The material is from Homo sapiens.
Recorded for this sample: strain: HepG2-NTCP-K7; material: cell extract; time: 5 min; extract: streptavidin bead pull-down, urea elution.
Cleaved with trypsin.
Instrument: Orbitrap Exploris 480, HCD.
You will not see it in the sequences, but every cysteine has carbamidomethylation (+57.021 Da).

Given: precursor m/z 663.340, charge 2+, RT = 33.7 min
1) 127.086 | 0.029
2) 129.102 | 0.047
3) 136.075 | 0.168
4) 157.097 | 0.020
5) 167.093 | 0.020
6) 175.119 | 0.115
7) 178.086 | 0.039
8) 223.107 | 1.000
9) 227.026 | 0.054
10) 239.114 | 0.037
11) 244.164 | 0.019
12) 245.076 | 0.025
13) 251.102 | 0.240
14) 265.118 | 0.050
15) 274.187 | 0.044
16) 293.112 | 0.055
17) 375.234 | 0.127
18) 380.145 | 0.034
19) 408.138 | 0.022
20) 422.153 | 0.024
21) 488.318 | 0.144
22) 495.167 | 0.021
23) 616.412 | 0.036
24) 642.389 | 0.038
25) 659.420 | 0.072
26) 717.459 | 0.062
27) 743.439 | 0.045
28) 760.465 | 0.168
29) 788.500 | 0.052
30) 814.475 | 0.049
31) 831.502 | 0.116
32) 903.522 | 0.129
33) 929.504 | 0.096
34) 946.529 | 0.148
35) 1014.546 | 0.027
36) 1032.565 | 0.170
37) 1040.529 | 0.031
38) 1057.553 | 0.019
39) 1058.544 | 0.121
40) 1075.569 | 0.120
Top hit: SYEDATK(+43.01)ITVR
How sure: 90%
Next best: -
Modified residues: carbamylation on K7
Chemical formula: C56H92N16O21
Share of listed intensity explained: 79%
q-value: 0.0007
Source protein: Replication protein A 70 kDa DNA-binding subunit (RPA1, P27694)
Location: 325-335
Protein's organism: Homo sapiens
Residues the ladder does not order: S1-Y2
Peaks accounted for:
- 175.119: y1
- 274.187: y2
- 375.234: y3
- 488.318: y4
- 659.420: y5
- 760.465: y6
- 831.502: y7
- 946.529: y8
- 1075.569: y9
- 251.102: b2
- 380.145: b3
- 495.167: b4
- 642.389: y5-NH3
- 743.439: y6-NH3
- 814.475: y7-NH3
- 929.504: y8-NH3
- 1057.553: y9-H2O
- 1058.544: y9-NH3
- 223.107: a2
- 245.076: internal-ED
- 265.118: internal-YE-CO
- 293.112: internal-YE
- 408.138: internal-YED
- 136.075: imm(Y)